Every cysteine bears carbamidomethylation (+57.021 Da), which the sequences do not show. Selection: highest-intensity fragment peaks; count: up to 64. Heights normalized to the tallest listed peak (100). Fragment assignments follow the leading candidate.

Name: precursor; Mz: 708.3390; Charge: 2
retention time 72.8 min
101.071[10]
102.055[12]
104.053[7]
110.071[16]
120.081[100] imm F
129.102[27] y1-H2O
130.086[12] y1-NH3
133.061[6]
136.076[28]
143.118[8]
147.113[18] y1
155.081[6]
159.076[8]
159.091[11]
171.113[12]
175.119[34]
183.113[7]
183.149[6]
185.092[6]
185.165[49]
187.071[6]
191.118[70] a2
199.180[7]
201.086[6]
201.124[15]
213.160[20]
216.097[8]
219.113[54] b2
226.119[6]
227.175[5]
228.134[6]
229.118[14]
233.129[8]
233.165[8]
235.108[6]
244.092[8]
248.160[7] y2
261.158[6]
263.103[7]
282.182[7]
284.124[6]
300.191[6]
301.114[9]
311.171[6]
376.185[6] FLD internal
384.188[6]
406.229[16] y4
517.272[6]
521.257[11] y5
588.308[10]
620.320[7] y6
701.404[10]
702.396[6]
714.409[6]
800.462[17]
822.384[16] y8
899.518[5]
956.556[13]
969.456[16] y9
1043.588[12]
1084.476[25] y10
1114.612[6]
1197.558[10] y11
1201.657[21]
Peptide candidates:
* AFLDFDSVDSATK (confidence 99%)
PTMs: none
Chemical formula: C63H94N14O23
Monoisotopic mass: 1414.6616 Da
Precursor error: +1.3 ppm
Backbone bonds with an ion: 9 of 12
Protein match: RRM domain-containing protein (PANT1444_LOCUS19668, A0A7S0I2A3)
Location: 261-273
Precursor neutral mass: 1414.663 Da

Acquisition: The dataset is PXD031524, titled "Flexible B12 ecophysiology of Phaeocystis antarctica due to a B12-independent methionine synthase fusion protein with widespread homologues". This sample is of Phaeocystis antarctica origin. Protein digestion was performed with trypsin. Analysis was carried out on Q Exactive.